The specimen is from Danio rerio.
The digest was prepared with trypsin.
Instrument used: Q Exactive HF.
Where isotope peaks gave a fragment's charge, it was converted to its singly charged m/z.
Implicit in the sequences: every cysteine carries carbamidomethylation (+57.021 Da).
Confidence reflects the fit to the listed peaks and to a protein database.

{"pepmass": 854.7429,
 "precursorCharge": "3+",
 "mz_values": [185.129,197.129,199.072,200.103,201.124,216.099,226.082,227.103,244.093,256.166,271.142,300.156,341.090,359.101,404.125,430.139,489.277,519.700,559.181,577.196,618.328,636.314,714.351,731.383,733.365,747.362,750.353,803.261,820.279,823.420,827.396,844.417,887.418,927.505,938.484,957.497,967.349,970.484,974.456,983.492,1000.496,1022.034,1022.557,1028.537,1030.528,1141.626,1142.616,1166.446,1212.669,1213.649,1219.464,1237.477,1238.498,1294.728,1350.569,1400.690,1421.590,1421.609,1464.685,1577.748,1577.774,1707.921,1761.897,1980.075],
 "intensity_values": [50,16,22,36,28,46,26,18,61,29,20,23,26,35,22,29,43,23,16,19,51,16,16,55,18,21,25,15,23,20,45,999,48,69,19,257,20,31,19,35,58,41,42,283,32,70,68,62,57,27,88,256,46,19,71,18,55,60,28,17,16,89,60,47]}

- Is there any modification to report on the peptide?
  None.

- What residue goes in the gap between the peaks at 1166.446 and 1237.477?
  The gap amounts to 71.031; the matching residue is alanine (A) at residue mass 71.037.

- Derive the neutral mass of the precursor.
  Evaluating 3 × (m/z − 1.00728) gives 2561.207 Da.

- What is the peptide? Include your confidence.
  ESCAENEFAQALAIAIPEESLNR (prob. 99%)

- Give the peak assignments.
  {"489.277": "y4", "618.328": "y5", "747.362": "y6", "844.417": "y7", "957.497": "y8", "1028.537": "y9", "1141.626": "y10", "1212.669": "y11", "577.196": "b5", "820.279": "b7", "967.349": "b8", "1166.446": "b10", "1237.477": "b11", "1350.569": "b12", "1421.609": "b13", "827.396": "y7-NH3", "927.505": "y17-H2O^2", "199.072": "b2-H2O", "359.101": "b3-H2O", "430.139": "b4-H2O", "559.181": "b5-H2O", "803.261": "b7-NH3", "1219.464": "b11-H2O", "185.129": "internal AL", "200.103": "internal AQ", "201.124": "internal SL", "216.099": "internal EN-CO", "226.082": "internal EN-H2O", "227.103": "internal PE", "244.093": "internal EN", "256.166": "internal ALA", "271.142": "internal AQA"}

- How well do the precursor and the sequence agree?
  Calculated m/z 854.7429 implies an error of 0.0 ppm.